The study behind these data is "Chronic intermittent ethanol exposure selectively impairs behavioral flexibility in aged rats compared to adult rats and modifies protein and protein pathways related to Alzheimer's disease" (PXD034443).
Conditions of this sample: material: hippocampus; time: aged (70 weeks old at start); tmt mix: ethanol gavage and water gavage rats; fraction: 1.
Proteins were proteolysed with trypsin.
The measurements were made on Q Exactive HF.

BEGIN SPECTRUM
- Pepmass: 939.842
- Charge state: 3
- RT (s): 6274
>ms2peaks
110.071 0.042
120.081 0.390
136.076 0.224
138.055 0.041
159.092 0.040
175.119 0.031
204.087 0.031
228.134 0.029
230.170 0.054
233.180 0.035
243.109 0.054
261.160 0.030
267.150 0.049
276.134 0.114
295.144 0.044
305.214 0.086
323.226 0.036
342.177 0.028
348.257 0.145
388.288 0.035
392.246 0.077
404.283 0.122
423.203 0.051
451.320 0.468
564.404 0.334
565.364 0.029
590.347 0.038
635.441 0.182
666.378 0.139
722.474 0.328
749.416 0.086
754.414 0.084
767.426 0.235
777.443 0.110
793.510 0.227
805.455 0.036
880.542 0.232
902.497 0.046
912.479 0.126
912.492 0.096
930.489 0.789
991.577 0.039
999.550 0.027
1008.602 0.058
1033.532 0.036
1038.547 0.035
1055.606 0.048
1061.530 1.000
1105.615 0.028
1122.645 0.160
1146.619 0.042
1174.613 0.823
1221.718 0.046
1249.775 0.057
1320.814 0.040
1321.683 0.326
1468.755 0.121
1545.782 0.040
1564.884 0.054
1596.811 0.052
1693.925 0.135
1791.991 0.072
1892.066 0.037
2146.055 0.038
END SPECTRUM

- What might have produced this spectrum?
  {"(tmtpro)-VFDTYMLFFQVNQSASALK(tmtpro)": "high"}

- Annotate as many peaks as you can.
  imm. F (120.081), imm. Y (136.076), QV internal (228.134), NQ internal (243.109), LF internal (261.160), FF-28 internal (267.150), FQ internal (276.134), FF internal (295.144), cleaved tag (305.214), QVN internal (342.177), b1 (404.283), FFQ internal (423.203), y1 (451.320), y2 (564.404), y3 (635.441), b3 (666.378), y4 (722.474), b4-18 (749.416), b4 (767.426), y5 (793.510), y6 (880.542), a5 (902.497), b5-18 (912.479), b5 (930.489), y7-17 (991.577), y7 (1008.602), a6 (1033.532), b6 (1061.530), y8-17 (1105.615), y8 (1122.645), a7 (1146.619), b7 (1174.613), y9 (1221.718), b8 (1321.683), b9 (1468.755), b10 (1596.811)

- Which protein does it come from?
  Dedicator of cytokinesis 10 (Dock10, A0ABK0KZN9), residues 1531 to 1549.

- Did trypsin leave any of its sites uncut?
  Count: 0.

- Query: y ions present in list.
  y1, y2, y3, y4, y5, y6, y7, y8 and y9.